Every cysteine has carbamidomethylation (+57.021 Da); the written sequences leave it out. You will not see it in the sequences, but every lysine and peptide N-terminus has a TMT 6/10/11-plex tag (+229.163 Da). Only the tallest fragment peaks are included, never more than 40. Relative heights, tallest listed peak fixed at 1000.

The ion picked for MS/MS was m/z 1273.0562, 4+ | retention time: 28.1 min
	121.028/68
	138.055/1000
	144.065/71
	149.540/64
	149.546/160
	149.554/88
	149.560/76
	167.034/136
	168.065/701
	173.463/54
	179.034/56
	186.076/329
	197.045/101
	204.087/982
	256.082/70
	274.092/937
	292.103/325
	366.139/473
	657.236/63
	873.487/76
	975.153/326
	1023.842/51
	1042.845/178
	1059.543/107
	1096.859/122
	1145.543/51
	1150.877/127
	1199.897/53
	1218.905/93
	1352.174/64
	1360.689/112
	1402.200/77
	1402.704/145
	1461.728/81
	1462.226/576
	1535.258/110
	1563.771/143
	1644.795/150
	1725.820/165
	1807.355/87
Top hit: not identified
Measured neutral mass: 5088.196 Da

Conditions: Species sampled: Homo sapiens. Recorded for this sample: material: sperm from semen; clinical group: normal. Protease for the digest: trypsin. The instrument in this experiment was Orbitrap Fusion; ions were fragmented by HCD.